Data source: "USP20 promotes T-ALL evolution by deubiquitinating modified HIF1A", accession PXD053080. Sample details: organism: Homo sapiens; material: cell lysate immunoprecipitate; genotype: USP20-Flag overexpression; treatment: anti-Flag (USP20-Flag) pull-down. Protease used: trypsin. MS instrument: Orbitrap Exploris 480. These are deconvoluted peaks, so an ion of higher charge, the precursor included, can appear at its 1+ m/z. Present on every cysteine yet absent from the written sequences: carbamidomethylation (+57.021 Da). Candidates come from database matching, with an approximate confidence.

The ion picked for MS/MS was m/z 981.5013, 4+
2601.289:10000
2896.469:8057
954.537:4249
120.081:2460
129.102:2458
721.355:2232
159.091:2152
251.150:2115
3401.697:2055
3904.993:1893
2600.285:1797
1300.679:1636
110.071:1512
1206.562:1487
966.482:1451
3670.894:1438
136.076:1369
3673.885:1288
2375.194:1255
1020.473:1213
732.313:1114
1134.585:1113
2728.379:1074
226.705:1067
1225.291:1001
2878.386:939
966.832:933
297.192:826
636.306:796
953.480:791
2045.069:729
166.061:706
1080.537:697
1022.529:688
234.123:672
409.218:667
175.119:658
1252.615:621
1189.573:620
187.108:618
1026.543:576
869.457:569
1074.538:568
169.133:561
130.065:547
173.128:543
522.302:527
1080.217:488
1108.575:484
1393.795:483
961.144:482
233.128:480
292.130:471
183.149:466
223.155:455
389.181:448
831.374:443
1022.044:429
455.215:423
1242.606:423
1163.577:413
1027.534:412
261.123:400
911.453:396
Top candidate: LHSAIYQNVPAKPGACGDSYAAQGWLAFIVEYIRR selected as M+1
Match probability: 90%
Share of listed intensity explained: 45% | Bonds covered: 9 of 34 | Observed mass: 3921.976 Da (M+1 peak)
Fragment assignments: imm. H 110.071, imm. F 120.081, imm. Y 136.076, imm. W 159.091, y1 175.119, a2 223.155, b2 251.150, internal-PAK 297.192, b4 409.218, b5 522.302, y17^2+ 1022.044, b9 1026.543, y20 2375.194, y23 2600.285, y23 isotope 2601.289, y24 2728.379, y26 2896.469